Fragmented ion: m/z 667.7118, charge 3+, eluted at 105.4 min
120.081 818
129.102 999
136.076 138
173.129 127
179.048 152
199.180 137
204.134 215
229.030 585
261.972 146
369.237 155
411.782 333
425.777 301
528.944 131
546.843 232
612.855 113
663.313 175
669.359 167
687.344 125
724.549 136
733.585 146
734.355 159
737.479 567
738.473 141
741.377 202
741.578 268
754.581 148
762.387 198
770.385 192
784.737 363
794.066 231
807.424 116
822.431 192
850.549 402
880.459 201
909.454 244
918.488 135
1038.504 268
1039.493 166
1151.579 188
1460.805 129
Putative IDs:
#1 KRLPLEILEFVQEAMKG (prob. 90%)
Elemental formula: C91H153N23O25S
Calculated monoisotopic mass: 2000.1129 Da
Bonds covered: 7 of 16
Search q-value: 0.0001
Order not shown by the fragments: K1-E6, Q12-M15, K16-G17
Annotated peaks: 120.081: imm. F | 737.479: b6 | 850.549: b7 | 425.777: b7++ | 1038.504: y9 | 909.454: y8 | 546.843: b9++ | 204.134: y2 | 762.387: y7 | 1151.579: y10 | 663.313: y6 | 369.237: b6++

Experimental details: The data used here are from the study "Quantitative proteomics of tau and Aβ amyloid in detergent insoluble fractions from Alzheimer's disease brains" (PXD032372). The biological source of the sample is Homo sapiens. The sample: material: frontal cortex; clinical group: Alzheimer's disease. enzyme=Lys-N. Data were collected with HCD fragmentation on Orbitrap Eclipse.